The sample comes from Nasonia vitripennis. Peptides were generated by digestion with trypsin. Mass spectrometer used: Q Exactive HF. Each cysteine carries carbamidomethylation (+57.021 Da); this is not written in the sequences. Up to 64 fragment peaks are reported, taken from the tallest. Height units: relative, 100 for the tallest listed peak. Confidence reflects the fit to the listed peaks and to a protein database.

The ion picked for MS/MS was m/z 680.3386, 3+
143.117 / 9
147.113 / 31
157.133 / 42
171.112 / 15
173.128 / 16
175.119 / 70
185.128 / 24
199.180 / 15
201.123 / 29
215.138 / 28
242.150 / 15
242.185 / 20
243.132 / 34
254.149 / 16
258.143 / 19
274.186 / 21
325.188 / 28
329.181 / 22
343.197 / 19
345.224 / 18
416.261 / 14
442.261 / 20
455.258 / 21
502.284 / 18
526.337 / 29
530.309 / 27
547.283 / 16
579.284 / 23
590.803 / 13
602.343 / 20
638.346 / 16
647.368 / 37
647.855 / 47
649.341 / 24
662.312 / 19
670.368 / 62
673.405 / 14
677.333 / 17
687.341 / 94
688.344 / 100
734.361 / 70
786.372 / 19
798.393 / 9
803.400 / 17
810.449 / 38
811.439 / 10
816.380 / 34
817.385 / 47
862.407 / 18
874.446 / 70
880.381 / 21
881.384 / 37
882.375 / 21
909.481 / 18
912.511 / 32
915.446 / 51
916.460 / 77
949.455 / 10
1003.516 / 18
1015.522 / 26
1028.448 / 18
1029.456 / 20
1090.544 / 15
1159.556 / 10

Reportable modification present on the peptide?
Yes. Modification list: oxidation on M16.

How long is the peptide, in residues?
It has 21 residues.

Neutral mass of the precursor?
2037.994 Da; that is (m/z − 1.00728) times 3.

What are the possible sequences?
{"GKGLAVFTSGGDSQGM(+15.99)NAAVR": 0.99}

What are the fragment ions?
175.119 = y1 | 734.361 = y7 | 526.337 = b6 | 530.309 = y5 | 274.186 = y2 | 345.224 = y3 | 862.407 = y8 | 677.333 = y6 | 1090.544 = b12 | 416.261 = y4 | 673.405 = b7 | 949.455 = y9 | 1159.556 = b13-H2O

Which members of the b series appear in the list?
b6, b7 and b12.

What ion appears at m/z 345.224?
m/z 345.224 represents y3, namely the last 3 residues (AVR), charge 1+.

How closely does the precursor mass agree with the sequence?
Computed m/z 680.3373, giving +1.9 ppm error.